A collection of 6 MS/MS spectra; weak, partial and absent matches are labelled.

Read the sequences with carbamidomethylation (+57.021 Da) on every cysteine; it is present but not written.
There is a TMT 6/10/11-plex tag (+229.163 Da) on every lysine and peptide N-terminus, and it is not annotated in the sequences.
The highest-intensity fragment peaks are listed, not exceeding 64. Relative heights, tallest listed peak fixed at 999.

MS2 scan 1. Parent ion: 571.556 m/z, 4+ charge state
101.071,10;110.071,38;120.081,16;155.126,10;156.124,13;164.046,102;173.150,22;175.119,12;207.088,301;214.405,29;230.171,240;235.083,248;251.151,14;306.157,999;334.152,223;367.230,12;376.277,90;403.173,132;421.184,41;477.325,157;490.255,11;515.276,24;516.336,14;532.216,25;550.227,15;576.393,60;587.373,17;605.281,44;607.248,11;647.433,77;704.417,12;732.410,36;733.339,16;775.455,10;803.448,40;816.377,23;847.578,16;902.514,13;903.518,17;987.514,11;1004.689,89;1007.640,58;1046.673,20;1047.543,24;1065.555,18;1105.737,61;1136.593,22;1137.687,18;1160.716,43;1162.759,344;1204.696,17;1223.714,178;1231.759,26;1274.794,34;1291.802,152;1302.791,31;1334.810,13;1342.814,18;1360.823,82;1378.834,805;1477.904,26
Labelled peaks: 376.28 y1 +K; 847.58 y3 +KN; 1046.67 y5 +AQ; 1160.72 y6 +N; 1231.76 y7 +A; 1302.79 y8 +A; 490.26 b2 +EM; 605.28 b3 +D; 733.34 b4 +Q; 816.38 b5-H2O; 101.07 Imm-Q; 230.17 whole tag
Peptide call: EMDQTM[Oxidation]AANAQKNK (prob. 0.90)
PTMs: oxidation on M6
Stretches of unproven order: E1-M2, T5-M6, A10-Q11, K12-N13

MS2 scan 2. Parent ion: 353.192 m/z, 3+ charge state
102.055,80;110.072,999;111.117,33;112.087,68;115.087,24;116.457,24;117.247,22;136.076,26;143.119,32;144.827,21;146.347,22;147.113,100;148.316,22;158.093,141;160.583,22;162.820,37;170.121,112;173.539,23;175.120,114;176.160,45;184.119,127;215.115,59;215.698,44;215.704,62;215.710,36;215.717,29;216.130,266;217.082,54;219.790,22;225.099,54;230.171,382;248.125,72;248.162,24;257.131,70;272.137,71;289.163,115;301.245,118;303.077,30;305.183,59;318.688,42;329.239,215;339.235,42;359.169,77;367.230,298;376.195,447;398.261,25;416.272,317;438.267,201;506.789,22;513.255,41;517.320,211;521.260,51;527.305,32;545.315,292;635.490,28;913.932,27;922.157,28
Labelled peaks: 175.12 y1 +R; 289.16 y3 +GG; 376.20 y4 +S; 513.26 y5 +H; 257.13 y5++; 329.24 b1 +V; 416.27 b2 +S; 545.32 b3 +E; 158.09 y1-NH3; 215.12 y2-NH3; 272.14 y3-NH3; 359.17 y4-NH3; 248.13 y5-H2O++; 398.26 b2-H2O; 527.31 b3-H2O; 301.25 a1; 517.32 a3; 217.08 internal SE; 225.10 internal HS; 102.06 Imm-E; 110.07 Imm-H; 112.09 Imm-R-NH3; 230.17 whole tag
Peptide call: VSEHSGGR (prob. 0.90)
PTMs: only the fixed ones
Stretches of unproven order: none

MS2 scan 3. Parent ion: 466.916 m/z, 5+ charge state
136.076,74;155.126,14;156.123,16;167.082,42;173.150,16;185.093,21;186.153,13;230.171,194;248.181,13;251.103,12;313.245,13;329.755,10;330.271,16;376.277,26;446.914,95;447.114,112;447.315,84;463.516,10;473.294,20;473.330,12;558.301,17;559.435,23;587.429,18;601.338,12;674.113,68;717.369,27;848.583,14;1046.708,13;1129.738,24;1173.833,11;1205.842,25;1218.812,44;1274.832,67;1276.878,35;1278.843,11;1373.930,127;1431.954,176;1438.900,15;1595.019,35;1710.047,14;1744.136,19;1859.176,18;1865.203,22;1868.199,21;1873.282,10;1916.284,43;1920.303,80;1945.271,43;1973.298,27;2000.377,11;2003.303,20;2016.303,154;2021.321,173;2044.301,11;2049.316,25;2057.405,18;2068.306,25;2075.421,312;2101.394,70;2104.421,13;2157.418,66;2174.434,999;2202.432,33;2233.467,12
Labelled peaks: -
Peptide call: no confident match

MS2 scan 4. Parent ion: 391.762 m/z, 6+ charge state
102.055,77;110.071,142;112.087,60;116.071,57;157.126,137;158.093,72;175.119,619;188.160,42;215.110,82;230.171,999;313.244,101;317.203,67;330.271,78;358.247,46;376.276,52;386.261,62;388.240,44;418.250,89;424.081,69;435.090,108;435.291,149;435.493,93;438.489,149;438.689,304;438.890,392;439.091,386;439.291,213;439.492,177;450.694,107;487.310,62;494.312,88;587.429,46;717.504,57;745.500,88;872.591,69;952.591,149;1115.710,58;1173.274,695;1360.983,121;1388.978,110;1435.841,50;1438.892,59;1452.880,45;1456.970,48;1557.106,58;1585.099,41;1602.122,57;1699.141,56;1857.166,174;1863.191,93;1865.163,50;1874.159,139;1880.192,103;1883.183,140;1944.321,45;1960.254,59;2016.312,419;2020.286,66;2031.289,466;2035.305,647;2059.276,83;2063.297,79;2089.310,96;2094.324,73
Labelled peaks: -
Peptide call: unidentified

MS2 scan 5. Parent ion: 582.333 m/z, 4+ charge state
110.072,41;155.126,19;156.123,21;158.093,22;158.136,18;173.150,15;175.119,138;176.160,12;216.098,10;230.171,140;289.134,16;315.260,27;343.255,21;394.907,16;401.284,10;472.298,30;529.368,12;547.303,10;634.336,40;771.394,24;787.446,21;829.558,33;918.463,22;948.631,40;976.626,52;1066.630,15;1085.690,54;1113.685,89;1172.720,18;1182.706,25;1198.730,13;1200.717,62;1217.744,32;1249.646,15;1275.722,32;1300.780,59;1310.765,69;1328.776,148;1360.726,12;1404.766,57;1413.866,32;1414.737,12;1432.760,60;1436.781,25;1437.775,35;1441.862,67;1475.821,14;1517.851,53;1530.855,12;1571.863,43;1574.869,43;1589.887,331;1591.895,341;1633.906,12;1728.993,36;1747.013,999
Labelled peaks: -
Peptide call: unidentified

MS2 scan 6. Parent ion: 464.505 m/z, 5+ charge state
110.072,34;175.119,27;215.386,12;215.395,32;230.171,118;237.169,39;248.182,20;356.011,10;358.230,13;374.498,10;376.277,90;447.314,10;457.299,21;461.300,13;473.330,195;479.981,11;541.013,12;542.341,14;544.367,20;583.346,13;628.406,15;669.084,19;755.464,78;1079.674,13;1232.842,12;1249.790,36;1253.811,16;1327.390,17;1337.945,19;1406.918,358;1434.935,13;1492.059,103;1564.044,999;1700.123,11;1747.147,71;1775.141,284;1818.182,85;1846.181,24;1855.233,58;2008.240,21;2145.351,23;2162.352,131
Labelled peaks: 376.28 y1 +K; 473.33 y2 +P; 237.17 y2++; 544.37 y3 +A; 1775.14 b9; 1846.18 b10 +A; 1747.15 a9; 1818.18 a10; 230.17 whole tag
Peptide call: KFEKNLTLLAPK (prob. 0.40); or anything else (prob. 0.60)

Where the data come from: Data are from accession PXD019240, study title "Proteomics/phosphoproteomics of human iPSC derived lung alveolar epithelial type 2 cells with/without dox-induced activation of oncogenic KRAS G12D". The sample comes from Homo sapiens. The sample was digested using trypsin. Mass spectrometer used: Q Exactive HF-X. Note that fragments of known charge are reported as if singly charged.